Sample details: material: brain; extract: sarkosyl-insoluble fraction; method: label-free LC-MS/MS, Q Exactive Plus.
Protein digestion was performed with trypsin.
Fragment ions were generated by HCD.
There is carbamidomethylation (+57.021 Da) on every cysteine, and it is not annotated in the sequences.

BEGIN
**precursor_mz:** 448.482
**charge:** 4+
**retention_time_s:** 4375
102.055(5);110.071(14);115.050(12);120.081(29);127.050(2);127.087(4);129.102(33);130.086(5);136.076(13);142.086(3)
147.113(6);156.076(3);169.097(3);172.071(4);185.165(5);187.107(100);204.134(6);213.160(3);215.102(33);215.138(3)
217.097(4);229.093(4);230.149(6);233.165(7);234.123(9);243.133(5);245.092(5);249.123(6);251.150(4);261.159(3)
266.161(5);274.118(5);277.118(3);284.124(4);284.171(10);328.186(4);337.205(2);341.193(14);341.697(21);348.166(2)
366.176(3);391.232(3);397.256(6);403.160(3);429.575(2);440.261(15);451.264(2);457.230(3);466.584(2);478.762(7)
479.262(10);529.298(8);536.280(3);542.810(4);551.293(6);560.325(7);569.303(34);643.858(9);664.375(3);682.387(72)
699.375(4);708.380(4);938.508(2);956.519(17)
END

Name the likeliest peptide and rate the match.
GGNFETTKPGELYIHK
Match confidence: very strong

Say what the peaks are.
147.113 (y1 +K), 284.171 (y2 +H), 397.256 (y3 +I), 560.325 (y4 +Y), 337.205 (y5++ +L), 956.519 (y8 +PGE), 478.762 (y8++), 542.810 (y9++ +K), 643.858 (y11++ +TT), 429.575 (y11+++), 708.380 (y12++ +E), 115.050 (b2 +GG), 229.093 (b3 +N), 129.102 (y1-H2O), 130.086 (y1-NH3), 266.161 (y2-H2O), 938.508 (y8-H2O), 699.375 (y12-H2O++), 284.124 (int PGE), 102.055 (E immonium), 110.071 (H immonium), 120.081 (F immonium), 136.076 (Y immonium)

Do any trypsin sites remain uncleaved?
Count: 0.

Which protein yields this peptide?
NAD(P) transhydrogenase, mitochondrial (NNT, Q13423), residues 351 to 366.

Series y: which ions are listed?
y1, y2, y3, y4, y5, y8, y9, y11 and y12.

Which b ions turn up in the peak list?
b2 and b3.